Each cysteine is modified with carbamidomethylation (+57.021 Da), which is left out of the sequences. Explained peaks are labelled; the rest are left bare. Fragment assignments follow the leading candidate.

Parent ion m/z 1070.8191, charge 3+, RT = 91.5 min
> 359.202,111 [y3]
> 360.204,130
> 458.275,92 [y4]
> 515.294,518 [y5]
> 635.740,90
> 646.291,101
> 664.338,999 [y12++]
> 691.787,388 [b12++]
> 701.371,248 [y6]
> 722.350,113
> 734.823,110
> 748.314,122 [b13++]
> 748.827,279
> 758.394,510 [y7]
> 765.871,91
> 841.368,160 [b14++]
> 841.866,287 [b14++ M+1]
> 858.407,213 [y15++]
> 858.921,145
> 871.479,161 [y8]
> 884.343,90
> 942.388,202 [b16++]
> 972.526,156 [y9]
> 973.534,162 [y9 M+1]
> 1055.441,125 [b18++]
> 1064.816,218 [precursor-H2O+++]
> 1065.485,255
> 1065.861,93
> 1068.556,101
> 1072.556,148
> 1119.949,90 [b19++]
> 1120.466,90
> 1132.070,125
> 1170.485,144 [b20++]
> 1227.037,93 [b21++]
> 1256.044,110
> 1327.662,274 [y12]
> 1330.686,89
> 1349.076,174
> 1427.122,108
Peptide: MEVPHDGPMCDLLWSDPEETLGWGVSPR (prob. 0.90)
Mods: only the fixed ones
Calculated mass: 3209.4256 Da
Mass error: +3.1 ppm
Intensity explained: 68%
Residues the ladder does not order: M1-L12, S15-D16, P17-E18, S26-R28

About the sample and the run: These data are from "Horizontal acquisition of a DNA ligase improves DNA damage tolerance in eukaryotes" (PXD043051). Origin (species): Adineta vaga. Experimental condition: material: whole animal soluble protein extract. Digestion: trypsin. Instrument: timsTOF Pro.